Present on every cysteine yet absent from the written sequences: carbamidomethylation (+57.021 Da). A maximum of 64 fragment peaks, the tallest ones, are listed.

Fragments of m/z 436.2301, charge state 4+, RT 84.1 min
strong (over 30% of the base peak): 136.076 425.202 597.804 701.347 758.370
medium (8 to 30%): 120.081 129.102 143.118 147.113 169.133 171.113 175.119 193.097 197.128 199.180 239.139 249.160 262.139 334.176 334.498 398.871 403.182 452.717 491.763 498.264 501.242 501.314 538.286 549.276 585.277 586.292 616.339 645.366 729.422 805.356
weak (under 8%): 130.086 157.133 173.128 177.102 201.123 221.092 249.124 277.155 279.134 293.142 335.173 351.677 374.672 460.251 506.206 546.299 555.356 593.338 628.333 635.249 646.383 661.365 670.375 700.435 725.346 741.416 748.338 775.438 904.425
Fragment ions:
175.119  y1
585.277  y5
293.142  y5++
748.338  y6
374.672  y6++
805.356  y7
403.182  y7++
904.425  y8
452.717  y8++
501.242  y9++
334.498  y9+++
555.356  b5
670.375  b6
741.416  b7
136.076  imm Y
Proposed sequence: LKELADAPVGYSGHER - 90%
Formula: C76H120N22O25
Theoretical neutral mass: 1740.8795 Da
Mass error: +6.8 ppm
Intensity explained: 26%

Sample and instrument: Experimental condition: organism: Synechococcus; treatment: cyanophage infection. Digestion of the proteins employed trypsin. Measured on Q Exactive (HCD).